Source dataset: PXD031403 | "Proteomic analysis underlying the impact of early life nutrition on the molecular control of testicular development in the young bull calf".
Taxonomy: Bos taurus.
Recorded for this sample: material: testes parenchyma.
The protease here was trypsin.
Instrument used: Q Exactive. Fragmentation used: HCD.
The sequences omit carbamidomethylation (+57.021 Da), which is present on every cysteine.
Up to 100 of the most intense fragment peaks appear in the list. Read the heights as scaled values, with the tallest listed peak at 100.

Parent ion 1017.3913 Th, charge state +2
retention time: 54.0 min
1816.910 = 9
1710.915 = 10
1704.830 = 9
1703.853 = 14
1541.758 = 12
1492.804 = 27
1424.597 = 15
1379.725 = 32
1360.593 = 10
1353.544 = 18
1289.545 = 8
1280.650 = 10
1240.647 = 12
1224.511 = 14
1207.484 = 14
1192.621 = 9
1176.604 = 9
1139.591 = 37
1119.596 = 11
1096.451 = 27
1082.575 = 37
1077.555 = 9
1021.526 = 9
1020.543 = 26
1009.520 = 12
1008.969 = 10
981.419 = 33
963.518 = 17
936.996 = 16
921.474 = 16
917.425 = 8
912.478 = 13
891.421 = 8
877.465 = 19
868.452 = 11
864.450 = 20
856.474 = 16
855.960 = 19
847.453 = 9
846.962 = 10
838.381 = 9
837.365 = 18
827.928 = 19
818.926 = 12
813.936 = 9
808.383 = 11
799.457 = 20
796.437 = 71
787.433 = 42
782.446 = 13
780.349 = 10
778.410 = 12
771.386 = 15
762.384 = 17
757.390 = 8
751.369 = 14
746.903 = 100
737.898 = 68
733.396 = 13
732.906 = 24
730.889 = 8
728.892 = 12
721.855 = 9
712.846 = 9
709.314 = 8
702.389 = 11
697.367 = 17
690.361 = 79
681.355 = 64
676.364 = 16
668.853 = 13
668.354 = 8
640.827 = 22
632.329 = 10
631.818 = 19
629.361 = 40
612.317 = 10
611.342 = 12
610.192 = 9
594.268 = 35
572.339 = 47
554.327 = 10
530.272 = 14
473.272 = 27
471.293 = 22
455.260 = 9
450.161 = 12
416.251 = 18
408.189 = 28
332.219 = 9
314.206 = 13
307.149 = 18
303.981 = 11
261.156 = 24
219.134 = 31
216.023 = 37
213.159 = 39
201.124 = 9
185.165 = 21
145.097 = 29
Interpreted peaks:
m/z 261.156: y2 +NK
m/z 408.189: y3 +M[Oxidation]
m/z 594.268: y4 +W
m/z 780.349: y5 +W
m/z 837.365: y6 +G
m/z 981.419: y8 +GS
m/z 1096.451: y9 +D
m/z 1224.511: y10 +Q
m/z 1353.544: y11 +E
m/z 1424.597: y12 +A
m/z 450.161: b4
m/z 610.192: b5 +C
m/z 530.272: y4-CH4SO
m/z 917.425: y8-CH4SO
m/z 1207.484: y10-NH3
m/z 1289.545: y11-CH4SO
m/z 1360.593: y12-CH4SO
Call: YDGNCAEQDGSGWWM[Oxidation]NK (probable, 90%)
Molecular formula: C85H116N24O31S2 | Calculated mass: 2032.7680 Da | Mass error: +0.0 ppm | Backbone bonds with an ion: 11 of 16 | From protein: Fibrinogen gamma chain (FGG, F1MGU7) | Protein's organism: Bos taurus | Observed mass: 2032.768 Da